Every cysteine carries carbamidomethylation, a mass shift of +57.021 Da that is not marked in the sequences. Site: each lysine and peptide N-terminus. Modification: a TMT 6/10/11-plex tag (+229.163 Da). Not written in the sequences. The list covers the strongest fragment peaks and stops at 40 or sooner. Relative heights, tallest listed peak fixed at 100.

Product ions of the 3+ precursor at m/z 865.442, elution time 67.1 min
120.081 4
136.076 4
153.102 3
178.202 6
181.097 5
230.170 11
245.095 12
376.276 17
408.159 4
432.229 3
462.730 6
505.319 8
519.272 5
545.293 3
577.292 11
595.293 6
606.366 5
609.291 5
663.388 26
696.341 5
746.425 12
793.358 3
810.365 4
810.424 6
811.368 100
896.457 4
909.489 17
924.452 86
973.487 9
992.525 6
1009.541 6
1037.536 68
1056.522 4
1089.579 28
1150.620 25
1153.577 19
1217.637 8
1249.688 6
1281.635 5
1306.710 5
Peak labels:
m/z 376.276: y1
m/z 505.319: y2
m/z 606.366: y3
m/z 663.388: y4
m/z 810.424: y5
m/z 973.487: y6
m/z 609.291: y8++
m/z 432.229: b2
m/z 595.293: b3
m/z 696.341: b4
m/z 811.368: b5
m/z 924.452: b6
m/z 1037.536: b7
m/z 1150.620: b8
m/z 1249.688: b9
m/z 1306.710: b10
m/z 746.425: y5-CH4SO
m/z 909.489: y6-CH4SO
m/z 1056.522: y7-CH4SO
m/z 1153.577: y8-CH4SO
m/z 577.292: y8-CH4SO++
m/z 1281.635: y10-CH4SO
m/z 793.358: b5-H2O
m/z 896.457: a6
m/z 1009.541: a7
m/z 245.095: int(PM(ox))
m/z 408.159: int(PM(ox)Y)
m/z 136.076: Imm-Y
m/z 230.170: whole tag
Assignment: DSYTDLLLVGAPM(ox)YM(ox)GTEK, 99%
Modified residues: oxidation on M13 and oxidation on M15
Chemical formula: C109[13C]8H186N22[15N]2O37S2
Monoisotopic mass: 2593.3061 Da
Bonds covered: 16 of 18
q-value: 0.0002
Protein: Integrin alpha-1 (Itga1, Q3V3R4)
Residues: 501-519
Species: Mus musculus
Order not shown by the fragments: D1-S2, P12-M13

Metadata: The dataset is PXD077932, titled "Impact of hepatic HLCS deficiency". The sample was obtained from Mus musculus. Sample details: run type: fraction series; material: liver; genotype: Hlcs floxed; time: 24 h fasted; tmt mix: eGFP-injected control and iCre-injected Hlcs liver knockout; fraction: 4. Cleaved with trypsin. Instrument used: Orbitrap Fusion Lumos. Fragmentation used: HCD.